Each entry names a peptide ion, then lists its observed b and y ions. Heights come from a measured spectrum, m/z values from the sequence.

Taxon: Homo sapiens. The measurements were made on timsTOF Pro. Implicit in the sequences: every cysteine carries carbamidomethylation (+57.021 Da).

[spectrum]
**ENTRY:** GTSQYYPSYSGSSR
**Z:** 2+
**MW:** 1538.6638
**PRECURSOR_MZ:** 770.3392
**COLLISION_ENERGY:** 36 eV
"Ion m/z","Relative %","annotation"
"349.183","22","y3"
"374.167","40","b4"
"493.237","30","y5"
"537.230","37","b5"
"656.300","15","y6"
"700.294","27","b6"
"743.332","27","y7"
"840.385","100","y8"
"1003.448","44","y9"
"1166.511","37","y10"
"1278.527","16","b12"
"1381.602","4","y12"

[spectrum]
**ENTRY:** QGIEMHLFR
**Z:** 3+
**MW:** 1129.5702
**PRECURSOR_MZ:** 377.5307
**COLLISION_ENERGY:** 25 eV
"Ion m/z","Relative %","annotation"
"286.669","25","y4^2"
"322.187","41","y2"
"352.189","19","y5^2"
"435.271","100","y3"
"559.254","19","b5"
"572.330","36","y4"
"703.371","25","y5"
"832.413","16","y6"

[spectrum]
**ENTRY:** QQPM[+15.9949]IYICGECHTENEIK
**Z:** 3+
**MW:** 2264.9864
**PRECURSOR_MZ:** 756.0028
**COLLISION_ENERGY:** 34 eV
"Ion m/z","Relative %","annotation"
"260.197","55","y2"
"503.282","59","y4"
"614.297","23","b5"
"688.782","30","y11^2"
"733.373","42","y6"
"745.324","79","y12^2"
"890.444","100","b7"
"1005.442","61","y16^2"

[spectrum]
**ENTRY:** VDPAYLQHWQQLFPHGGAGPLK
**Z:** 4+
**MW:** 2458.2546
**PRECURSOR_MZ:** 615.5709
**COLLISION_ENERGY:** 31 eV
"Ion m/z","Relative %","annotation"
"383.193","89","b4"
"417.235","78","y9^2"
"485.308","20","y5"
"490.769","100","y10^2"
"542.330","51","y6"
"547.311","22","y11^2"
"599.351","64","y7"
"611.341","38","y12^2"
"619.801","95","b10^2"
"675.370","96","y13^2"
"736.410","45","y8"
"833.463","74","y9"
"836.939","64","y15^2"
"957.510","94","y17^2"
"980.531","27","y10"
"1093.615","90","y11"
"1349.732","19","y13"